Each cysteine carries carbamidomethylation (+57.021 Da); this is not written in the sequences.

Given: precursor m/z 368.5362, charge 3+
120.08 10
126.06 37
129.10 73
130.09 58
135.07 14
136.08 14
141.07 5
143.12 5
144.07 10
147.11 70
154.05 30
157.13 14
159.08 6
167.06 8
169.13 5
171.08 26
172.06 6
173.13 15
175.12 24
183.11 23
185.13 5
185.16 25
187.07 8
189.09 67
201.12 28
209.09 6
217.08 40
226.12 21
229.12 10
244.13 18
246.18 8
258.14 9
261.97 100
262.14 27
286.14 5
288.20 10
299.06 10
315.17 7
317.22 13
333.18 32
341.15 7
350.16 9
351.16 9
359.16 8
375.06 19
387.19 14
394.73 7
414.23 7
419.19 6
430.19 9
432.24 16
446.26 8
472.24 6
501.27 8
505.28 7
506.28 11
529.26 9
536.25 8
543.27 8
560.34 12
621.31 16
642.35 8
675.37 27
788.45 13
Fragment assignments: 147.11 y1; 246.18 y2; 317.22 y3; 432.24 y4; 560.34 y5; 675.37 y6; 788.45 y7; 394.73 y7^2+; 217.08 b2; 129.10 y1-H2O; 130.09 y1-NH3; 414.23 y4-H2O; 189.09 a2; 286.14 DAV internal; 315.17 KDA internal; 359.16 DKD internal; 430.19 DKDA internal; 472.24 LDKD internal
ID: SEVLDKDAVK 99%
Mods: none; Calculated mass: 1102.5870 Da; Mass error: -0.2 ppm; Bonds covered: 8 of 9; Order not shown by the fragments: S1-E2

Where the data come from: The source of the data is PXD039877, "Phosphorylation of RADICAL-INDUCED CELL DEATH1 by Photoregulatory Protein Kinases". The sample was obtained from Arabidopsis thaliana. Sample details: material: recombinant GST-RCD1 protein; treatment: in vitro kinase assay with GST-PPK1; extract: TiO2 phosphopeptide enrichment. Proteolysis: trypsin. The instrument was Q Exactive HF, and the fragmentation method was HCD.